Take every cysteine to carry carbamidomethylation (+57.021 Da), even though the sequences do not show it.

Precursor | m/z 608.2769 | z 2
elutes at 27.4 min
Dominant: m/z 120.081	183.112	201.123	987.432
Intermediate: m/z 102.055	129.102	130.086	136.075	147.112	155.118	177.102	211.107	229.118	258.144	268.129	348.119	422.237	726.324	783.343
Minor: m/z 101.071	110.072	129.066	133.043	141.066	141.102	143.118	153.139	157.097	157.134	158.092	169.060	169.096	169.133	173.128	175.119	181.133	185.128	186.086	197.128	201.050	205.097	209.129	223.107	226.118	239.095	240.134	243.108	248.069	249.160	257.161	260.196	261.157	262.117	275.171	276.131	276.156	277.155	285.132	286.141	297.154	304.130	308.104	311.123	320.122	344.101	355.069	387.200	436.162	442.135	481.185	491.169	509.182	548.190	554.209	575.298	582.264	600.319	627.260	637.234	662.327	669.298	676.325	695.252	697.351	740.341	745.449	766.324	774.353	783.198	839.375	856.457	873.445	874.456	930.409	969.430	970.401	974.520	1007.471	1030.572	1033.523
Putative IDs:
* [Acetyl]-SVGFGGSCFQK (secure, 99%)
Elemental formula: C53H78N14O17S
Intensity explained: 61%
Backbone bonds with an ion: 9 of 10
Source protein: UDP-glucose 6-dehydrogenase (UGDH, O60701)
Residues the ladder does not order: S1-V2
Peak labels: 101.07 [imm Q], 102.06 [a1], 120.08 [imm F], 129.10 [y1-H2O], 130.09 [y1-NH3], 133.04 [imm C(cam)], 147.11 [y1], 157.10 [internal-VG], 177.10 [internal-GF-CO], 201.12 [a2], 205.10 [internal-GF], 211.11 [b2-H2O], 229.12 [b2], 248.07 [internal-SC], 257.16 [y2-H2O], 258.14 [a3], 262.12 [internal-GFG], 268.13 [b3-H2O], 275.17 [y2], 276.13 [internal-FQ], 286.14 [b3], 308.10 [internal-CF], 422.24 [y3], 436.16 [internal-CFQ], 582.26 [y4], 669.30 [y5], 726.32 [y6], 766.32 [y7-NH3], 783.34 [y7], 930.41 [y8], 969.43 [y9-H2O], 970.40 [y9-NH3], 987.43 [y9]

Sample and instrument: The sample under study is from Homo sapiens. The sample: run type: fraction series; strain: MHCC97H; material: cells; health: hepatocellular carcinoma; method: Q Exactive, data-dependent LC-MS/MS. MS/MS fragmentation: HCD.